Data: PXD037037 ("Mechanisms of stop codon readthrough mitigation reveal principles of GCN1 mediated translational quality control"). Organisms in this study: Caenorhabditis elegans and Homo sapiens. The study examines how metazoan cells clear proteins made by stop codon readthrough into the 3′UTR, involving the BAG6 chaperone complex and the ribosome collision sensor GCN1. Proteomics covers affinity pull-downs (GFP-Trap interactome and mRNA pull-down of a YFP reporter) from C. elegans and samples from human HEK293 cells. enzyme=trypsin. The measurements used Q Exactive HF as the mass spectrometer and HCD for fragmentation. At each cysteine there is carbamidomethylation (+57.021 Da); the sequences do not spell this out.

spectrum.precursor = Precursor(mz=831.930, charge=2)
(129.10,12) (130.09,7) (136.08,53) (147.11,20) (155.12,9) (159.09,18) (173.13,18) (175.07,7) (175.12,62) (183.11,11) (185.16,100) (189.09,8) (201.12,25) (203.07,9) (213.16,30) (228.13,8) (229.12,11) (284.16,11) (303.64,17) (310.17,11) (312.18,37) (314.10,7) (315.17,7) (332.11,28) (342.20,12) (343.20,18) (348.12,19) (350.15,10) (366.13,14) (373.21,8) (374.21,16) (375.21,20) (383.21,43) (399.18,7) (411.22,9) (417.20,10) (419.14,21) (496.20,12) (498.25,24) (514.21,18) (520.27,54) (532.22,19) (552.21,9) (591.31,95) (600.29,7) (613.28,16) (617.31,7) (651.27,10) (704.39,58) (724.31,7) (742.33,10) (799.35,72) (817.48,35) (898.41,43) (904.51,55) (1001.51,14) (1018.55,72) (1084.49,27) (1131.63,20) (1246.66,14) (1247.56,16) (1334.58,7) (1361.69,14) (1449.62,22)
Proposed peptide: LSTDDLNSLIAHAHR
Match confidence: secure
Chemical formula: C70H115N23O24
Explained intensity: 52%
Bonds covered: 13 of 14
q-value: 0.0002
Protein: MICOS complex subunit MIC60 (IMMT, Q16891)
Protein positions: 396-410
Peak identities: a2 at 173.13, y1 at 175.12, b2-H2O at 183.11, int ST at 189.09, b2 at 201.12, int LN at 228.13, int DL at 229.12, b3-H2O at 284.16, y2 at 312.18, int TDD-H2O at 314.10, int LNS at 315.17, int TDD at 332.11, y3 at 383.21, b4-H2O at 399.18, b4 at 417.20, int STDD at 419.14, b5-H2O at 514.21, y4 at 520.27, b5 at 532.22, y5 at 591.31, y6 at 704.39, b7-NH3 at 742.33, y7 at 817.48, y8 at 904.51, y9 at 1018.55, y10 at 1131.63, y11 at 1246.66, y12 at 1361.69